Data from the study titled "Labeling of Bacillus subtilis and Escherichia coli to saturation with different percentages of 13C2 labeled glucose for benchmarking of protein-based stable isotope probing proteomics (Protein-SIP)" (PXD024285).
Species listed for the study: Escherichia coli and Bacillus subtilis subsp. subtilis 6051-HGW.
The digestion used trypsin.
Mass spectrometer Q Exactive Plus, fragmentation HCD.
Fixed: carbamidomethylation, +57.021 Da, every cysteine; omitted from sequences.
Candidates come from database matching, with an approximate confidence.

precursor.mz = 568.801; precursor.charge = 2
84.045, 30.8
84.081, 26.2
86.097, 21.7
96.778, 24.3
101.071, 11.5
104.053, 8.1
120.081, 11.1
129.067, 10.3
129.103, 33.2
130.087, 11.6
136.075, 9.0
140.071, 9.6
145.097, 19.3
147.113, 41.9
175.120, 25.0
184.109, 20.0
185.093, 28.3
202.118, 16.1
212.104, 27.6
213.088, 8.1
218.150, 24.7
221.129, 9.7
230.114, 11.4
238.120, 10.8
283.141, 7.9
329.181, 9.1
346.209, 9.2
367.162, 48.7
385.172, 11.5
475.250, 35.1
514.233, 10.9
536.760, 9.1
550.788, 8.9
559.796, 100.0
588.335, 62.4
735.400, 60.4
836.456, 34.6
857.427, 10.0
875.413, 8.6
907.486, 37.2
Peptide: QTATFIEQAK
Confidence: almost certain
Mods: none | Intensity explained: 70% | Bonds covered: 8 of 9 | Protein: Stress response kinase A (srkA, Q8X8H9) | Residues: 306-315 | Measured neutral mass: 1135.587 Da
Peak identities: immonium E-H2O = 84.05, immonium K-NH3 = 84.08, immonium L/I = 86.10, a1 = 101.07, immonium F = 120.08, y1-H2O = 129.10, y1-NH3 = 130.09, y1 = 147.11, a2 = 202.12, b2-H2O = 212.10, b2-NH3 = 213.09, y2 = 218.15, b2 = 230.11, b3-H2O = 283.14, y3-NH3 = 329.18, y3 = 346.21, b4-NH3 = 385.17, y4 = 475.25, parent-H2O++ = 559.80, y5 = 588.34, y6 = 735.40, y7 = 836.46, y8 = 907.49